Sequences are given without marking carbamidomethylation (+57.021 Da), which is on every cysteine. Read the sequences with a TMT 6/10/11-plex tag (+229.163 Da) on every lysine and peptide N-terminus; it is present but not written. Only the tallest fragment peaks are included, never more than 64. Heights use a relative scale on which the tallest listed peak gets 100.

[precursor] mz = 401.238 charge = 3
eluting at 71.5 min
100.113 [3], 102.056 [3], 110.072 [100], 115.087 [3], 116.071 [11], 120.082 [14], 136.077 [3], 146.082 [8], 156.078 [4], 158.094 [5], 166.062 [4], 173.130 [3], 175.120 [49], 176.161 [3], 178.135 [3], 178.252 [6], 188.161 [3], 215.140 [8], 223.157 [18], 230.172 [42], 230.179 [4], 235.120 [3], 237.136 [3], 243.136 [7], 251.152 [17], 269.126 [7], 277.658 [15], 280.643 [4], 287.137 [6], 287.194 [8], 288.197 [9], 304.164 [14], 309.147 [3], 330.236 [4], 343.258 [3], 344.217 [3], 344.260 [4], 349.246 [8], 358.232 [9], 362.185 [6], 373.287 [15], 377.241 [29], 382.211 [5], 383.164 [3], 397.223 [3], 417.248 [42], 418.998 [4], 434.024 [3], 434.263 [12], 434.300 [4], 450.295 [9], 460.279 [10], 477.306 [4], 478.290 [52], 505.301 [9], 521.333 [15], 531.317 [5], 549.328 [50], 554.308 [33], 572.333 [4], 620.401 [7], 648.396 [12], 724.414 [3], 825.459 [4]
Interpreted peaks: 175.12 -> y1+; 304.16 -> y2+; 417.25 -> y3+; 554.31 -> y4+; 277.66 -> y4++; 724.41 -> y6+; 825.46 -> y7+; 377.24 -> b1+; 478.29 -> b2+; 549.33 -> b3+; 648.40 -> b4+; 158.09 -> y1-NH3+; 287.14 -> y2-NH3+; 460.28 -> b2-H2O+; 531.32 -> b3-H2O+; 349.25 -> a1+; 450.30 -> a2+; 521.33 -> a3+; 620.40 -> a4+; 215.14 -> LE-CO internal; 223.16 -> HL-CO internal; 237.14 -> VH internal; 243.14 -> LE internal; 251.15 -> HL internal; 102.06 -> E immonium; 110.07 -> H immonium; 120.08 -> F immonium; 230.17 -> tag ion
Top candidate: FTAVHLER (99%)
Modifications: only the fixed ones
Molecular formula: C52[13C]4H89N14[15N]O14
Calculated mass: 1200.6818 Da
Explained intensity: 76%
Bond coverage: 7 of 7
Neutral mass: 1200.692 Da
Residues whose order the peaks leave open: none

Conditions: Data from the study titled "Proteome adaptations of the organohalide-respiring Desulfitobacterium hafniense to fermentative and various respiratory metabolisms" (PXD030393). Taxonomy: Desulfitobacterium hafniense DCB-2. Recorded for this sample: strain: DCB-2; material: cells; extract: OFF-Gel peptide fraction; fraction: 10. Digest: trypsin. Precursors were fragmented using HCD; instrument: Orbitrap Fusion Lumos.